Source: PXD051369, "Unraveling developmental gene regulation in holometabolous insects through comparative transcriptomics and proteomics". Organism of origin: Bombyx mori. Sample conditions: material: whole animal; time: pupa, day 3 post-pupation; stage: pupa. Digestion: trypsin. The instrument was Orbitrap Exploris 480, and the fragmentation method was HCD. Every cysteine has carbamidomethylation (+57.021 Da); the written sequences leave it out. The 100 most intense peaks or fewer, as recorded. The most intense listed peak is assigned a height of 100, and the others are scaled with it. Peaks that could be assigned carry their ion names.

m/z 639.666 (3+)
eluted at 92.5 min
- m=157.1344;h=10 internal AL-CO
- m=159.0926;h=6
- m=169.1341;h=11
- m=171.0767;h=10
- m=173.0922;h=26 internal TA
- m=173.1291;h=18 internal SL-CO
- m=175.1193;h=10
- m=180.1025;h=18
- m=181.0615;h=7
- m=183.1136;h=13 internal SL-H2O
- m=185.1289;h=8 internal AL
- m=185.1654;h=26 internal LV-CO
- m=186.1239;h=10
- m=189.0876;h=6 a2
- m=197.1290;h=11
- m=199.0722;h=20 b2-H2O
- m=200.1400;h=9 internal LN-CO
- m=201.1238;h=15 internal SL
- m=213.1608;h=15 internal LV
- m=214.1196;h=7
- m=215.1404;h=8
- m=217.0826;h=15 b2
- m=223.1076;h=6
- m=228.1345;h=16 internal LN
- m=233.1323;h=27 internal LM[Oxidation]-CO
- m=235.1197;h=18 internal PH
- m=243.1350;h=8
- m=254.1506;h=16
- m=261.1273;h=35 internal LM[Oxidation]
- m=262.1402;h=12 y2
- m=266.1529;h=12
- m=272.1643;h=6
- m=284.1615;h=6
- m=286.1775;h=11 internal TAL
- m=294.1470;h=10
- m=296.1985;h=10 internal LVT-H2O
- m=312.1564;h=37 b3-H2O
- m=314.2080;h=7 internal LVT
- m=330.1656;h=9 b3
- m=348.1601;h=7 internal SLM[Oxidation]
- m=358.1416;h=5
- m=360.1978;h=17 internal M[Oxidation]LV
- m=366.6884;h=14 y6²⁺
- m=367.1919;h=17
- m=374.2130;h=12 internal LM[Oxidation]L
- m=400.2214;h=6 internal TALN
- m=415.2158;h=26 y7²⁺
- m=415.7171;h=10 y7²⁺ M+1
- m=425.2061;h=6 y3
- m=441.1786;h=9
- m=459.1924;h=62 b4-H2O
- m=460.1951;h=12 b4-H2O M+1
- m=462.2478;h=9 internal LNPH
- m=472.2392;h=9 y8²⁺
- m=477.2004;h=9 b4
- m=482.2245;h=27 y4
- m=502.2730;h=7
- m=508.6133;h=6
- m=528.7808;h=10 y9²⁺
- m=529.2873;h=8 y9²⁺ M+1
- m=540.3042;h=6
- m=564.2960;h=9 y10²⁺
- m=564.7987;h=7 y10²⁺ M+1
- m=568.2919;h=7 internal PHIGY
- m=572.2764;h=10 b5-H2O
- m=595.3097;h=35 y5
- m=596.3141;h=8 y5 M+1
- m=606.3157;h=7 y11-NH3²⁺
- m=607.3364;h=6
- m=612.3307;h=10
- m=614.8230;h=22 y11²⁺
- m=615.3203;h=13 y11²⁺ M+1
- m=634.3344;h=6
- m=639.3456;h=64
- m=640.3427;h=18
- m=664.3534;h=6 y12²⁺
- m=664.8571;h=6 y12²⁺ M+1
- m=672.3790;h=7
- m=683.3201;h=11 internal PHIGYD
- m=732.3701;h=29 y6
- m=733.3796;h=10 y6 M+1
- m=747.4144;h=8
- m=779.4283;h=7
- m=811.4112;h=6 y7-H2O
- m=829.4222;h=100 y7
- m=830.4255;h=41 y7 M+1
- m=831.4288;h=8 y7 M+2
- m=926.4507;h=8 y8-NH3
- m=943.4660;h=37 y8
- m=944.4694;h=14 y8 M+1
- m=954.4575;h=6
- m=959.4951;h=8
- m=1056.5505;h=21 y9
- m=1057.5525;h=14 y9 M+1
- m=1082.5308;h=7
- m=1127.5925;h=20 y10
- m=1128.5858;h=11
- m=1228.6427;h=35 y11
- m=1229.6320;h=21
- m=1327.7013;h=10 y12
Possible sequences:
- ESLM[Oxidation]LVTALNPHIGYDK - 99%
Elemental formula: C85H137N21O27S | Calculated monoisotopic mass: 1915.9713 Da | Bonds covered: 14 of 16 | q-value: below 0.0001